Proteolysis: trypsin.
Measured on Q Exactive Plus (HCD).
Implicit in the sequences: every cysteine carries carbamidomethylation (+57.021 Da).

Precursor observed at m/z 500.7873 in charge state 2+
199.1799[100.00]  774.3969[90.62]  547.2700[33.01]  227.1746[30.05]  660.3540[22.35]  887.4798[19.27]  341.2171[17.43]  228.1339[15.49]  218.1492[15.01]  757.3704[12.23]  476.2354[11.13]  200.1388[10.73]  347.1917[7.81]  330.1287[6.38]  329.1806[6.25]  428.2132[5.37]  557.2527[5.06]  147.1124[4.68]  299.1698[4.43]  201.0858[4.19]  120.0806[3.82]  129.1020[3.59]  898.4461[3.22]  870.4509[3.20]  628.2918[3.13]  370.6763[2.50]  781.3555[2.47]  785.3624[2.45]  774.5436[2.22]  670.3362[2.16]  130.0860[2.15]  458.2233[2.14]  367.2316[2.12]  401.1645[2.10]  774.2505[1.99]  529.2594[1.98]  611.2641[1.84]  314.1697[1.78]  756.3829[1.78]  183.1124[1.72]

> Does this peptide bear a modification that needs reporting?
No, nothing to report.

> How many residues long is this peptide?
Residues: 9.

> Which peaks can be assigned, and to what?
[(147.11, "y1"), (218.15, "y2"), (347.19, "y3"), (476.24, "y4"), (547.27, "y5"), (660.35, "y6"), (774.40, "y7"), (887.48, "y8"), (227.17, "b2"), (341.22, "b3"), (129.10, "y1-H2O"), (130.09, "y1-NH3"), (200.14, "y2-H2O"), (329.18, "y3-H2O"), (458.22, "y4-H2O"), (529.26, "y5-H2O"), (756.38, "y7-H2O"), (757.37, "y7-NH3"), (870.45, "y8-NH3"), (199.18, "a2"), (201.09, "internal-AE"), (228.13, "internal-LN"), (299.17, "internal-NLA"), (314.17, "internal-LAE"), (330.13, "internal-AEE"), (401.16, "internal-AEEA"), (428.21, "internal-NLAE")]

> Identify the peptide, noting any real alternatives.
1. LLNLAEEAK	99%

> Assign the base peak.
That peak, m/z 199.1799, is a2: the first 2 residues (LL), charge 1+, minus CO.

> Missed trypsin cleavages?
No site was missed.